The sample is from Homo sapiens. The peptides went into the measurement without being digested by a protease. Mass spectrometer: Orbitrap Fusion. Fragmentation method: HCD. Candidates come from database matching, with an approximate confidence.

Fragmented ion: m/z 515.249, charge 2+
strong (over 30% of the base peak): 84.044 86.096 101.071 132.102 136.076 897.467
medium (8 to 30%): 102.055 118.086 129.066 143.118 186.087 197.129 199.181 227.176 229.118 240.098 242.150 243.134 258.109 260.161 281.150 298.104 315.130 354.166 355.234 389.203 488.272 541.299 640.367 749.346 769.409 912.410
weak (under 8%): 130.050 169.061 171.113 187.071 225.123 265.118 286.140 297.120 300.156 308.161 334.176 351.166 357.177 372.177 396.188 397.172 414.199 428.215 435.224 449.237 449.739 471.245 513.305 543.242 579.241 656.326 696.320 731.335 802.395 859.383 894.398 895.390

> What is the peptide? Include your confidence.
#1 GLYTGQEYV - high

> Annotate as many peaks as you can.
86.096: immonium L/I; 136.076: immonium Y; 84.044: immonium E-H2O; 101.071: immonium Q; 118.086: y1; 102.055: immonium E; 143.118: a2; 315.130: internal GQE; 749.346: b7; 912.410: b8; 281.150: y2; 171.113: b2; 435.224: b4; 297.120: internal GQE-H2O; 334.176: b3; 731.335: b7-H2O; 859.383: y7; 696.320: y6; 894.398: b8-H2O; 895.390: b8-NH3

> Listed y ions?
y1, y2, y6 and y7.

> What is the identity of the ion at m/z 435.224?
Assignment for m/z 435.224: b4, i.e. the first 4 residues (GLYT), charge 1+.

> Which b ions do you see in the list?
b2, b3, b4, b7 and b8.

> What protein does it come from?
V-type proton ATPase 116 kDa subunit a 2 (ATP6V0A2, Q9Y487), residues 640 to 648.